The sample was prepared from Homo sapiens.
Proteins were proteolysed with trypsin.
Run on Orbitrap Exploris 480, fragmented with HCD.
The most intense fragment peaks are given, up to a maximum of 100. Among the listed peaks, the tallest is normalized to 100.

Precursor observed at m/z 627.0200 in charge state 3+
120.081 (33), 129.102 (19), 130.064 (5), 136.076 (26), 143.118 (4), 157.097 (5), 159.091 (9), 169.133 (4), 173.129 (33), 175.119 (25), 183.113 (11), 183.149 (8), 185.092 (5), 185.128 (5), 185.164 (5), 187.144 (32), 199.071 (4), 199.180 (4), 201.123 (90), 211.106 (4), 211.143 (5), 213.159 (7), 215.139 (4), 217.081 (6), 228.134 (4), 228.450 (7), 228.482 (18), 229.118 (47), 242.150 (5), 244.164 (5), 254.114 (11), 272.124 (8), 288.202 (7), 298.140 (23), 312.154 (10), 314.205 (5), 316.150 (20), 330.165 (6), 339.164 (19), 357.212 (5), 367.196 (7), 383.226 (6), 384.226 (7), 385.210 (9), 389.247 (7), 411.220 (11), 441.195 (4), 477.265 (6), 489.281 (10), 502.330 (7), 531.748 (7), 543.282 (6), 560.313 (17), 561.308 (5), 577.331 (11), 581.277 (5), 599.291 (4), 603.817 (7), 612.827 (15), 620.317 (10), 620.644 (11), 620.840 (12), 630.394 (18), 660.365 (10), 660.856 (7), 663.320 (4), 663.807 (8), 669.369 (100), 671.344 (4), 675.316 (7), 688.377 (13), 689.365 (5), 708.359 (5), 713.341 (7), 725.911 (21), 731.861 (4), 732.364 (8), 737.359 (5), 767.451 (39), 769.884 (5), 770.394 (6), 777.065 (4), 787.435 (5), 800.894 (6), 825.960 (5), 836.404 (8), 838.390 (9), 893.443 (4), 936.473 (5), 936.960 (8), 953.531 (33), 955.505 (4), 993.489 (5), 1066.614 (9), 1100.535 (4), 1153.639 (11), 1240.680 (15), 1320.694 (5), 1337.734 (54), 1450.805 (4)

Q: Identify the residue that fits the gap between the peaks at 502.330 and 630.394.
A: Between the peaks lies a gap of 128.064, matching glutamine (Q), for which the residue mass is 128.059.

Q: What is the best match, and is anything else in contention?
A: VESILPSSLWHQLTRI, 99%

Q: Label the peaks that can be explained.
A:
internal PS-28: 157.10
immonium W: 159.09
internal LP-28: 183.15
internal PS: 185.09
internal LT-28: 187.14
internal ES-18: 199.07
a2: 201.12
b2-18: 211.11
internal LP: 211.14
internal LT: 215.14
internal ES: 217.08
b2: 229.12
internal QL: 242.15
internal PSS-18: 254.11
internal PSS: 272.12
y2: 288.20
b3-18: 298.14
internal ESI-18: 312.15
internal SIL: 314.21
b3: 316.15
internal ESI: 330.17
y6^2: 384.23
internal LPSS: 385.21
y3: 389.25
b4-18: 411.22
y7^2: 477.27
y4: 502.33
y9^2: 577.33
y10^2: 620.84
y5: 630.39
y11-18^2: 660.37
y11-17^2: 660.86
y11^2: 669.37
b12^2: 689.37
y12^2: 725.91
y6: 767.45
b14-18^2: 787.44
y14^2: 825.96
y7: 953.53
y8: 1066.61
y9: 1153.64
y10: 1240.68
y11-17: 1320.69
y11: 1337.73
y12: 1450.81